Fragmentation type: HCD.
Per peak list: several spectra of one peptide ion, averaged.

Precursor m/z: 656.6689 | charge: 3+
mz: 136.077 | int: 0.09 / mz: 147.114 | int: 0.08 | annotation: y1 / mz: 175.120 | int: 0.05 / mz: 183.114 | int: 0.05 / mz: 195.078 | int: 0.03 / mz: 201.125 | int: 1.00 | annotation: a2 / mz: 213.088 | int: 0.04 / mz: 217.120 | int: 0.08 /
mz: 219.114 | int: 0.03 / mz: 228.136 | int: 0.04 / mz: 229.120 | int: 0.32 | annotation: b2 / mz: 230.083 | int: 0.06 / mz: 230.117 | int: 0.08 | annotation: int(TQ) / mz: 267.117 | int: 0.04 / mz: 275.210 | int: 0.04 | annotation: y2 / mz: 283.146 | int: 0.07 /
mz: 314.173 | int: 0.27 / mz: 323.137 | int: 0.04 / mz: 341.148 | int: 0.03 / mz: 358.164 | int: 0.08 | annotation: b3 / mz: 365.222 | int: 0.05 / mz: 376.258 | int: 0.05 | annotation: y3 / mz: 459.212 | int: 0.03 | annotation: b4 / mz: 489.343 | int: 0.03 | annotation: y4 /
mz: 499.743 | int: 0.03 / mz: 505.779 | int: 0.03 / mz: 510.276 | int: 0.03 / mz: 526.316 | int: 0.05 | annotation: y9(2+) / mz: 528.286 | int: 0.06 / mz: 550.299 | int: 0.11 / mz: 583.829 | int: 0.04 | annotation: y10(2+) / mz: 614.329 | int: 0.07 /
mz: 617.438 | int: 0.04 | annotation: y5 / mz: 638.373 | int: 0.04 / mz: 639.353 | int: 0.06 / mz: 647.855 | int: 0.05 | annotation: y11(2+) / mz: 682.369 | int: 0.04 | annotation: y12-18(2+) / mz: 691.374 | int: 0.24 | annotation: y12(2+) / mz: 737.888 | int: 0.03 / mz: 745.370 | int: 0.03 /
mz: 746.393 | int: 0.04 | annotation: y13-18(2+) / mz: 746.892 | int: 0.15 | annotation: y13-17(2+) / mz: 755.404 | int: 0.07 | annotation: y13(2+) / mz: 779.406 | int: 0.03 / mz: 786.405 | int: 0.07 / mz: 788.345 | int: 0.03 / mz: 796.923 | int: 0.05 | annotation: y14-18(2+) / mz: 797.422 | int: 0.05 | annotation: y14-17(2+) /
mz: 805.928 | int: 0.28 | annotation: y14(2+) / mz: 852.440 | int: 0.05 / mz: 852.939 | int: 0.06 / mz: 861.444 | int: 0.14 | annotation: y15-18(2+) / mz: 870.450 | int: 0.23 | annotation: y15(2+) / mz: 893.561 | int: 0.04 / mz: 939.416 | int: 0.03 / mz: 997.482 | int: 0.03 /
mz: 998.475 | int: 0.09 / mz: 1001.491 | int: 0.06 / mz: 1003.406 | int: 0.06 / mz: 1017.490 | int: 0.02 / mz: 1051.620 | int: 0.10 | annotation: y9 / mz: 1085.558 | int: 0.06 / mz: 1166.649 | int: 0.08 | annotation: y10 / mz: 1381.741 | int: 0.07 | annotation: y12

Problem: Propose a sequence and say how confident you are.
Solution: {"DLETQSQDGTFEKLTKK": "99%"}

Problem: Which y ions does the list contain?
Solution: y1, y2, y3, y4, y5, y9, y10, y11, y12, y13, y14 and y15.

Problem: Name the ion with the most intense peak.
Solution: m/z 201.125 corresponds to a2, i.e. the first 2 residues (DL), charge 1+, minus CO.

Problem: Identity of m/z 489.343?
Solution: The peak at m/z 489.343 comes from y4, that is, the last 4 residues (LTKK), charge 1+.

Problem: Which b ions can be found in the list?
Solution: b2, b3 and b4.